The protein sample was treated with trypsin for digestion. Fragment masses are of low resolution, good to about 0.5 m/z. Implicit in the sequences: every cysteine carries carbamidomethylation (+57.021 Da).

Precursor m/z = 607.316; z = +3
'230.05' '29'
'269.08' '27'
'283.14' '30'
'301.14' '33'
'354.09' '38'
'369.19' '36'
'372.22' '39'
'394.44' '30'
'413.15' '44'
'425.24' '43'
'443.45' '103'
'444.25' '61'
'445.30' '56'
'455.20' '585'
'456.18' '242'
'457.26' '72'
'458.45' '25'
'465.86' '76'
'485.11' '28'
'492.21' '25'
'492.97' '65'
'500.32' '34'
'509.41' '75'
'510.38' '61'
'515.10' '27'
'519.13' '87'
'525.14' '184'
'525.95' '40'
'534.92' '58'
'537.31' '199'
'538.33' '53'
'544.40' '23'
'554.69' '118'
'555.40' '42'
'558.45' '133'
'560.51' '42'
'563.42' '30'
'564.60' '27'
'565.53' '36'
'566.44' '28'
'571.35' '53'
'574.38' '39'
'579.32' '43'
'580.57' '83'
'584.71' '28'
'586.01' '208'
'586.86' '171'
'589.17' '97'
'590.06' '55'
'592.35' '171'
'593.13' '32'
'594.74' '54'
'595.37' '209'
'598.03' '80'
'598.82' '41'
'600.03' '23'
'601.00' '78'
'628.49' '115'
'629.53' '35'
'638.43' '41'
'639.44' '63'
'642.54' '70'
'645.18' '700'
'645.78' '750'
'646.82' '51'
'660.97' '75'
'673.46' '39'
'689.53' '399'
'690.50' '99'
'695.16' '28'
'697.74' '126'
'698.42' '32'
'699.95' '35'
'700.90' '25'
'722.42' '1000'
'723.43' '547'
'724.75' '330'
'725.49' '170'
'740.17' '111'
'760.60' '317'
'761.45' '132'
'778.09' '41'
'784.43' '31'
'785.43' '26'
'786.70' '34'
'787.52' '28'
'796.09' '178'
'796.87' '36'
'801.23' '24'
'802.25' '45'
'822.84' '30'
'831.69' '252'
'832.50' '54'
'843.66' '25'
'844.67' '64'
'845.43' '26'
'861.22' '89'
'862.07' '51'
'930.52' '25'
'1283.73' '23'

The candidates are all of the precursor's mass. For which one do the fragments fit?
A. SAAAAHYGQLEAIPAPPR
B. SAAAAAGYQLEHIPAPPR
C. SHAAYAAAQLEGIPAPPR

B; SAAAAAGYQLEHIPAPPR. Matched ions (b and y): 17 for A, 23 for B and 14 for C.

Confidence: confident
What each peak is: 230.05 = b3, 283.14 = b4-H2O, 301.14 = b4, 369.19 = y3, 372.22 = b5, 425.24 = b6-H2O, 500.32 = b7, 537.31 = y5, 538.33 = y5+i, 554.69 = y16^3, 579.32 = y10^2, 586.01 = b12^2, 645.18 = b8-H2O, 660.97 = y11^2, 689.53 = y12^2, 724.75 = y13^2, 760.60 = y14^2, 796.09 = y15^2, 831.69 = y16^2, 1283.73 = b13